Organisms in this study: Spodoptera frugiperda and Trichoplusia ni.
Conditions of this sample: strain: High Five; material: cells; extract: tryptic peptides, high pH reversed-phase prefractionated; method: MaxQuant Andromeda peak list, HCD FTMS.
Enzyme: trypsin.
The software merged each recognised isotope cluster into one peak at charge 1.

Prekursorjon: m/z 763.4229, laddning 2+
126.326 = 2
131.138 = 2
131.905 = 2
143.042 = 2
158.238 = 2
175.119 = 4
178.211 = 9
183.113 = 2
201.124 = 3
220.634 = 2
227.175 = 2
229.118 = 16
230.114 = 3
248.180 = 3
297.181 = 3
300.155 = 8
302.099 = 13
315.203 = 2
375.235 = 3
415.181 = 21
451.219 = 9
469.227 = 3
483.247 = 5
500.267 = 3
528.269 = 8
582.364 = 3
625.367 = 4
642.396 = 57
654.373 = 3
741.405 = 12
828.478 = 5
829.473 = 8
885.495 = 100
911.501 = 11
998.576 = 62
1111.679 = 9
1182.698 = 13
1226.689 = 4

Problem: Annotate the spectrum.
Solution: y8 = 885.495, y9 = 998.576, y6 = 642.396, b4 = 415.181, b2 = 229.118, internal DAD = 302.099, y10 = 1111.679, b5 = 528.269, b3 = 300.155, y7 = 828.478, y1 = 175.119, y11 = 1226.689, y6-NH3 = 625.367, y3 = 375.235, a2 = 201.124, internal LL = 227.175

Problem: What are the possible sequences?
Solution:
1. LDADLLGWPGLLSR, probability 99%